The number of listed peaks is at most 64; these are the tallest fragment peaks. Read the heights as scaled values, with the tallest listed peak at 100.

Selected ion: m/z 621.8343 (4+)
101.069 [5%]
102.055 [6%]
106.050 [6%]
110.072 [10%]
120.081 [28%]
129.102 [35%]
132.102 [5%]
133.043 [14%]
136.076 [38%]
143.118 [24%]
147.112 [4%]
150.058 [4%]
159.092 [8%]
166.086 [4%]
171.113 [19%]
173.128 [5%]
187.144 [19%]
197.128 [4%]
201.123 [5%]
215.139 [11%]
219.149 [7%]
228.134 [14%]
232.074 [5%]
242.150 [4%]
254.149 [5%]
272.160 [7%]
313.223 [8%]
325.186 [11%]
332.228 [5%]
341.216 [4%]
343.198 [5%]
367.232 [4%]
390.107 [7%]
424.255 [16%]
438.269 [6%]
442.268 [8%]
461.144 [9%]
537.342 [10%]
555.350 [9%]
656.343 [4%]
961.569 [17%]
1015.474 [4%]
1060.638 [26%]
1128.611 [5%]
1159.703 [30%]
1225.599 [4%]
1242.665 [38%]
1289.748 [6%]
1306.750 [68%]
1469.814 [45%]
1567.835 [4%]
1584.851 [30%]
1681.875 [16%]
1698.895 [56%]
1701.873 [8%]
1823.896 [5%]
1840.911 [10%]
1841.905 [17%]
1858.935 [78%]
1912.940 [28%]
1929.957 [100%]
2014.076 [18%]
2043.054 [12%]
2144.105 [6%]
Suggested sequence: VAGLTIAC(cam)NDYFVVNMKQKGKK 99%
Elemental formula: C110H182N30O31S2; Explained intensity: 84%; Backbone bonds with an ion: 16 of 21; Source protein: Protein S100-A10 (S100a10, P08207); Location: 76-97; Protein's organism: Mus musculus; Neutral mass: 2483.308 Da
Annotated peaks:
imm(Q)	101.069
imm(F)	120.081
y(1)-H2O	129.102
imm(C(cam))	133.043
imm(Y)	136.076
a(2)	143.118
y(1)	147.112
b(2)	171.113
int LT-CO	187.144
int LT-H2O	197.128
int LT	215.139
b(3)	228.134
int AC(cam)	232.074
int AGL	242.150
int GLT-H2O	254.149
int GLT	272.160
a(4)	313.223
y(3)	332.228
b(4)	341.216
int AGLT	343.198
int C(cam)ND	390.107
y(7)++	424.255
b(5)	442.268
int AC(cam)ND	461.144
b(6)-H2O	537.342
b(6)	555.350
y(8)	961.569
b(10)	1015.474
y(9)	1060.638
y(10)	1159.703
y(11)-NH3	1289.748
y(11)	1306.750
y(12)	1469.814
y(13)-NH3	1567.835
y(13)	1584.851
y(14)-NH3	1681.875
y(14)	1698.895
y(15)-H2O	1840.911
y(15)-NH3	1841.905
y(15)	1858.935
y(16)-NH3	1912.940
y(16)	1929.957
y(17)	2043.054
y(18)	2144.105

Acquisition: Species: Mus musculus. Sample conditions: extract: 80% acetonitrile supernatant, HLB solid phase extraction, reduced and alkylated peptides. The peptides were measured without protease digestion. Instrument of acquisition: Q Exactive.